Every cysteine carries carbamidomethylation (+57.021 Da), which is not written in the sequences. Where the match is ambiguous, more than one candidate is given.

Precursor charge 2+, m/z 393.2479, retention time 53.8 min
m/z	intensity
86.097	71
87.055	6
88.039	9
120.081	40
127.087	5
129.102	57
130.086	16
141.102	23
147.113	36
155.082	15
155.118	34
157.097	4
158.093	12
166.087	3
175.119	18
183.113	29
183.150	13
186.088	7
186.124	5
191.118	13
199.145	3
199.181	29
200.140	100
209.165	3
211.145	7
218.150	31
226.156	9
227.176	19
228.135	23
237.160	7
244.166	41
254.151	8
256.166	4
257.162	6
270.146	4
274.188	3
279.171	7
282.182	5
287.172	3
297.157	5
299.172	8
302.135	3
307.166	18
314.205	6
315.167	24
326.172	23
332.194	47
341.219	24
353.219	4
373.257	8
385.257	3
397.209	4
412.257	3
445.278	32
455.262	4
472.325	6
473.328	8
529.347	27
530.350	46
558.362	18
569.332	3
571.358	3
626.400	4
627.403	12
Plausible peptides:
* NILINAK (98%)
Mods: none
Mass error: +0.7 ppm
Bonds covered: 5 of 6
Order not shown by the fragments: N1-I2
What each peak is:
m/z 86.097: imm. L/I
m/z 87.055: a1
m/z 129.102: y1-H2O
m/z 130.086: y1-NH3
m/z 147.113: y1
m/z 200.140: a2
m/z 218.150: y2
m/z 228.135: b2
m/z 299.172: int INA
m/z 315.167: y3-NH3
m/z 332.194: y3
m/z 341.219: b3
m/z 412.257: int LINA
m/z 445.278: y4
m/z 558.362: y5
Likely co-fragmented peptide: GVPGVVVR (2+), giving b2 157.097, y1 175.119, b3 254.151, y2 274.188, y3 373.257, y4 472.325, y5 529.347, y6 626.400

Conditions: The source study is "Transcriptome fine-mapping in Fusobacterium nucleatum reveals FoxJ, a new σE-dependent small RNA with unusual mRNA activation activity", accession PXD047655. Sample from Fusobacterium nucleatum subsp. nucleatum ATCC 23726. Sample details: strain: ATCC 23726; material: cells; genome: NZ_CP028109.1. The proteins had been digested by trypsin. The peptide ions were fragmented by HCD; the mass spectrometer was Orbitrap Fusion.